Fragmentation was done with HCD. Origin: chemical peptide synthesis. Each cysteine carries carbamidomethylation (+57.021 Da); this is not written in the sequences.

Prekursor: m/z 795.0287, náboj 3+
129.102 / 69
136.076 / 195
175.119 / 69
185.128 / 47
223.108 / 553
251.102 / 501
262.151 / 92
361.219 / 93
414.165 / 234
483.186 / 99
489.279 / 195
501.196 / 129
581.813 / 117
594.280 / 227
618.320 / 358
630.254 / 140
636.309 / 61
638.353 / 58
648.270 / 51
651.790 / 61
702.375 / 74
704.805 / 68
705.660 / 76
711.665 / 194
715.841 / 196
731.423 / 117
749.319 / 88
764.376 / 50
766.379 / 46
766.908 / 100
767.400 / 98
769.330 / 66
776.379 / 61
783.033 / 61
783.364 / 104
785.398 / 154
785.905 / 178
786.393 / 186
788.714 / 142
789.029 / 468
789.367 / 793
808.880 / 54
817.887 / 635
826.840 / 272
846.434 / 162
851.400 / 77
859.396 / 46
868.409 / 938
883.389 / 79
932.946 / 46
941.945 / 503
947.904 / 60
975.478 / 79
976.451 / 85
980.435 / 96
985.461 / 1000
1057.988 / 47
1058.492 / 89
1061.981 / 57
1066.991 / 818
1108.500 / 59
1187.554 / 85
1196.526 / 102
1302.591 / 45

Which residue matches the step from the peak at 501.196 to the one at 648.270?
Taking the difference yields 147.074, in agreement with phenylalanine (F), residue mass 147.068.

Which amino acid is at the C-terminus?
R (arginine).

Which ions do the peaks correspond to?
y1 +R: 175.119
y2 +S: 262.151
y3 +V: 361.219
y4 +Q: 489.279
y5 +E: 618.320
y7 +DL: 846.434
y8 +E: 975.478
y10 +PD: 1187.554
y10^2+: 594.280
y11 +D: 1302.591
y11^2+: 651.790
y12^2+ +K: 715.841
y14^2+ +GF: 817.887
y15^2+ +T: 868.409
y16^2+ +F: 941.945
y17^2+ +S: 985.461
y18^2+ +Y: 1066.991
y18^3+: 711.665
b2 +SY: 251.102
b3 +Y: 414.165
b4 +S: 501.196
b5 +F: 648.270
b6 +T: 749.319
b10: 1196.526
b12^2+ +PD: 704.805
b13^2+ +E: 769.330
b14^2+ +D: 826.840
b15^2+ +L: 883.389
b16^2+ +E: 947.904
y14-H2O^2+: 808.880
y16-H2O^2+: 932.946
y17-H2O^2+: 976.451
y18-H2O^2+: 1057.988
b4-H2O: 483.186
b5-H2O: 630.254
a2: 223.108
prec-H2O^3+: 789.029
Imm-Y: 136.076
prec-H2O^3+ iso1: 789.367
y18-H2O^2+ iso1: 1058.492

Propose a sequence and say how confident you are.
SYYSFTGFKDPDEDLEQVSR
Chance of being right: 99%